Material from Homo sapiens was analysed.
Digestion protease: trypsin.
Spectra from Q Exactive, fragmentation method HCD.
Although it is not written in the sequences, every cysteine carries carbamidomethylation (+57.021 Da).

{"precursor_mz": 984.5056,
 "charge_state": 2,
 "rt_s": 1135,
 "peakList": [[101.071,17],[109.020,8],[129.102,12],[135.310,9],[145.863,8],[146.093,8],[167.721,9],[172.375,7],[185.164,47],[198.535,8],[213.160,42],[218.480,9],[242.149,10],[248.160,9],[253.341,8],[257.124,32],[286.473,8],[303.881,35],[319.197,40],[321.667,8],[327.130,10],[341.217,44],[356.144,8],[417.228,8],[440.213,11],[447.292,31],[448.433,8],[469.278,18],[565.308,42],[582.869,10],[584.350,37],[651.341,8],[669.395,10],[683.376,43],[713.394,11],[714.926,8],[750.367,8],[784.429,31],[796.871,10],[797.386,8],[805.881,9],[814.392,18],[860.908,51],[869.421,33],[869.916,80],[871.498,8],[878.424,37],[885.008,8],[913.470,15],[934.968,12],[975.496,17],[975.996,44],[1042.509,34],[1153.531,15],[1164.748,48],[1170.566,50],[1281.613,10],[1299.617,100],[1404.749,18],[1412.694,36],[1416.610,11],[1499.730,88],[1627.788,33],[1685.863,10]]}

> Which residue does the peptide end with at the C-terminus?
K, lysine.

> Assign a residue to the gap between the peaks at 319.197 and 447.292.
The two peaks differ by 128.095; this matches lysine (K), residue mass 128.095.

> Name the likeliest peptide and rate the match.
VIQQSLEQEEAEHKATK, probability 99%

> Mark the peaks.
1299.617 [y11] | 1499.730 [y13] | 869.916 [y15-17^2] | 1170.566 [y10] | 185.164 [a2] | 341.217 [b3] | 975.996 [p-17^2] | 213.160 [b2] | 319.197 [y3] | 878.424 [y15^2] | 584.350 [y5] | 1412.694 [y12] | 1042.509 [y9] | 869.421 [y15-18^2] | 1627.788 [y14] | 257.124 [int QQ] | 784.429 [y7] | 447.292 [y4] | 814.392 [y14^2] | 469.278 [b4] | 975.496 [p-18^2] | 101.071 [imm(Q)] | 1153.531 [y10-17] | 913.470 [y8] | 129.102 [y1-18] | 934.968 [y16^2] | 713.394 [y6] | 1281.613 [y11-18] | 242.149 [int IQ] | 669.395 [b6] | 805.881 [y14-17^2] | 248.160 [y2] | 750.367 [y13^2]

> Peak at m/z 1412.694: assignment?
m/z 1412.694 corresponds to y12, i.e. the last 12 residues (LEQEEAEHKATK), charge 1+.

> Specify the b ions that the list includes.
b2, b3, b4 and b6.